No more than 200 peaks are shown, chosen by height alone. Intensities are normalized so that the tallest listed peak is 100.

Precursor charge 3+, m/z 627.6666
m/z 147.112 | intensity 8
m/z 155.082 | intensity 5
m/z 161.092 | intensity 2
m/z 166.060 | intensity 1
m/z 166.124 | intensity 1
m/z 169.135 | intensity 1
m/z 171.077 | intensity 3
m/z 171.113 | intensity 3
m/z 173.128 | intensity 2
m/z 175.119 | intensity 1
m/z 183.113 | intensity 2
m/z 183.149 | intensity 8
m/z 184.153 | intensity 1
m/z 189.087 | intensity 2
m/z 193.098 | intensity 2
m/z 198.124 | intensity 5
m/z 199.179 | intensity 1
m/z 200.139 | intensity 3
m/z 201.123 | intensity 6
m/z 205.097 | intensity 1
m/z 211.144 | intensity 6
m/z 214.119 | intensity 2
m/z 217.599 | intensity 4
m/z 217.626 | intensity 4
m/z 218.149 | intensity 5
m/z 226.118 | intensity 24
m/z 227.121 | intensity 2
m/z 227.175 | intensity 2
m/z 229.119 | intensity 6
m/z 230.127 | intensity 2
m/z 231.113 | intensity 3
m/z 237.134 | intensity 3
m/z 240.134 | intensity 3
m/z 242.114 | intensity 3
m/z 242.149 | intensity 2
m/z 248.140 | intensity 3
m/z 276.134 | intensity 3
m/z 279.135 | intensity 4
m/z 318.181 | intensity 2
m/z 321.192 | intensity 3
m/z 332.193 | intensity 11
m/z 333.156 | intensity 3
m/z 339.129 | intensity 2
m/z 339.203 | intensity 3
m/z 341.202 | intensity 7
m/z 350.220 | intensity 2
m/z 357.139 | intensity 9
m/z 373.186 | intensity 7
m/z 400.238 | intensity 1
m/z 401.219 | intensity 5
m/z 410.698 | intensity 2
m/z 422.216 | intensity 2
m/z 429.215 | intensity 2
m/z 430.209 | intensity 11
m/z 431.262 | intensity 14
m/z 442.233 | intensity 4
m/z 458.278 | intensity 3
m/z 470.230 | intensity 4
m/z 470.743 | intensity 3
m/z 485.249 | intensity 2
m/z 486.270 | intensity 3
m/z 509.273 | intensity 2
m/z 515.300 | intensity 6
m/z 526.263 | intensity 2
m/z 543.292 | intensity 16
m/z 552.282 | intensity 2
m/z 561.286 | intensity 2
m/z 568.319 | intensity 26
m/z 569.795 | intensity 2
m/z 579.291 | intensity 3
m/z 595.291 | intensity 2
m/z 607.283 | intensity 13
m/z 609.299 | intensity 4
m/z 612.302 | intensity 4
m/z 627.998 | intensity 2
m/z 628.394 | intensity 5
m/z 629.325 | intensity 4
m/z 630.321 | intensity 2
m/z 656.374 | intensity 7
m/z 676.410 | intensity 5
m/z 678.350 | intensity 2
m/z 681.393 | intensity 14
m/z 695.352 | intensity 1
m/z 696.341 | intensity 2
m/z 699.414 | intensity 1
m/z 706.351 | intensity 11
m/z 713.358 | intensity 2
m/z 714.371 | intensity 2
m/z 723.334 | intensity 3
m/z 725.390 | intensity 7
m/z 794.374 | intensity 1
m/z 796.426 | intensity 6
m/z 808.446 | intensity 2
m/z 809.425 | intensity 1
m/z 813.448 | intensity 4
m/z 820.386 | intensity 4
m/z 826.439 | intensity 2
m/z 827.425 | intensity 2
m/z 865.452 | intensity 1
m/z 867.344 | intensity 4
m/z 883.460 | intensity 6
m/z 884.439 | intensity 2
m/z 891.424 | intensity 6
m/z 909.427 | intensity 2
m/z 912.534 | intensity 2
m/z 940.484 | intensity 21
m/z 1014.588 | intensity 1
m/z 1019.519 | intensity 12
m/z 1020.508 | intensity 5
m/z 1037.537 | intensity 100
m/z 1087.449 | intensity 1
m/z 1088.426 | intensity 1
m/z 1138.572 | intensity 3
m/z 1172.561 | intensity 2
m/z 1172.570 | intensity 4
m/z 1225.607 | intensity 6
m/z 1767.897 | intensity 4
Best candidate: LPQFGISTPGSDLHVNAK
Probability correct: 99%
Alternative assignments: n/a
Calculated mass: 1879.9792 Da | Error: -0.7 ppm | Explained intensity: 75% | Bonds covered: 17 of 17 | Measured neutral mass: 1879.978 Da | Order not shown by the fragments: none
Peak identities: y1 147.11 | int(PG) 155.08 | int(ST-CO) 161.09 | int(ST-H2O) 171.08 | int(GI) 171.11 | a2 183.15 | a2 13C 184.15 | int(ST) 189.09 | int(PQ-CO) 198.12 | y2-H2O 200.14 | y2-NH3 201.12 | int(FG) 205.10 | b2 211.14 | int(VN) 214.12 | y2 218.15 | int(PQ) 226.12 | int(PQ) 13C 227.12 | int(DL) 229.12 | int(HV) 237.13 | int(PGS) 242.11 | int(QF-CO) 248.14 | int(QF) 276.13 | int(FGI) 318.18 | b3-H2O 321.19 | y3 332.19 | int(QFG) 333.16 | b3 339.20 | y6^2 341.20 | int(LHV) 350.22 | int(PGSD) 357.14 | int(PQF) 373.19 | int(HVNA) 422.22 | int(PQFG) 430.21 | y4 431.26 | y8^2 442.23 | a4 458.28 | y9^2 470.74 | b4 486.27 | b5-NH3 526.26 | b5 543.29 | y11-NH3^2 561.29 | y5 568.32 | y11^2 569.80 | int(PGSDLH) 607.28 | int(PQFGIS) 630.32 | b6 656.37 | y6 681.39 | b7-H2O 725.39 | y7 796.43 | b8-H2O 826.44 | b8-NH3 827.43 | y8-H2O 865.45 | y8 883.46 | y17^2 884.44 | y9 940.48 | y10-H2O 1019.52 | y10-NH3 1020.51 | y10 1037.54 | y11 1138.57 | y12 1225.61 | y17 1767.90

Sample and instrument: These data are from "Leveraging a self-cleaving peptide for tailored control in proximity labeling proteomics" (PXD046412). The sample was sourced from Homo sapiens. The sample: material: cells; extract: streptavidin pull-down of biotinylated proteins. The enzyme used for digestion was trypsin. Which instrument? Q Exactive HF. Multiply charged fragments may be listed at their singly charged m/z, since the data were charge-deconvoluted.